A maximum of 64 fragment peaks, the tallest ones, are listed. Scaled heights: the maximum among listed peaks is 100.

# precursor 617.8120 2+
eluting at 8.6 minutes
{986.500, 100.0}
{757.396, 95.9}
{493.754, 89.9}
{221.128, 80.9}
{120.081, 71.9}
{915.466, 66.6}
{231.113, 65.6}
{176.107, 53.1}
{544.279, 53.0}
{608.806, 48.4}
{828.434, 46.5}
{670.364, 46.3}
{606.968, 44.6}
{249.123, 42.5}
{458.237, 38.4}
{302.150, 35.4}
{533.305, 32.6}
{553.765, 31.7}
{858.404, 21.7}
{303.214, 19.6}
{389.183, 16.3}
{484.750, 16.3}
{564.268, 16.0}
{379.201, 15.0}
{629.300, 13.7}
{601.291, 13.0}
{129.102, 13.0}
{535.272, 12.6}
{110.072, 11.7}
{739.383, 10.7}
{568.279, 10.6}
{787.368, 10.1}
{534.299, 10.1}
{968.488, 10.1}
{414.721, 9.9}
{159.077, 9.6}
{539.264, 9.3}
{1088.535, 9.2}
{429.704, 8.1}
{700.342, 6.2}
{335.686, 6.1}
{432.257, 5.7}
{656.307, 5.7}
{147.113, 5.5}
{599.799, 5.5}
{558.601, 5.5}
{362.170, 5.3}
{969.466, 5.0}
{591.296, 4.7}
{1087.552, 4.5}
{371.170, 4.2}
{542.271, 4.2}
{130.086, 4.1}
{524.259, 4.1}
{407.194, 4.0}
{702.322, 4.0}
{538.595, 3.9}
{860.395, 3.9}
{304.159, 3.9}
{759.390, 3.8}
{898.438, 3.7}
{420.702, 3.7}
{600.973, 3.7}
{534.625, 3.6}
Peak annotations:
147.113 → y1 +K
303.214 → y2 +R
432.257 → y3 +E
533.305 → y4 +T
670.364 → y5 +H
335.686 → y5++
757.396 → y6 +S
379.201 → y6++
828.434 → y7 +A
414.721 → y7++
915.466 → y8 +S
458.237 → y8++
986.500 → y9 +A
493.754 → y9++
1087.552 → y10 +T
544.279 → y10++
249.123 → b2 +FT
407.194 → b4 +AS
702.322 → b7 +ASH
129.102 → y1-H2O
130.086 → y1-NH3
739.383 → y6-H2O
898.438 → y8-NH3
968.488 → y9-H2O
484.750 → y9-H2O++
535.272 → y10-H2O++
231.113 → b2-H2O
302.150 → b3-H2O
389.183 → b4-H2O
221.128 → a2
608.806 → precursor-H2O++
159.077 → internal AS
524.259 → internal HTER
110.072 → H immonium
120.081 → F immonium
Possible peptides:
1. FTASASHTERK - confident, 99%
Mods: none
Molecular formula: C52H83N17O18
Error: -0.6 ppm
Matched intensity: 77%
Bonds covered: 10 of 10
Species: Homo sapiens
Precursor neutral mass: 1233.609 Da

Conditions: Sample origin: Homo sapiens. Sample details: strain: U2OS; treatment: untreated; time: 0 h; extract: His10-SUMO-2 conjugate purification (denaturing). Digestion of the proteins employed trypsin. How were the ions fragmented? By HCD.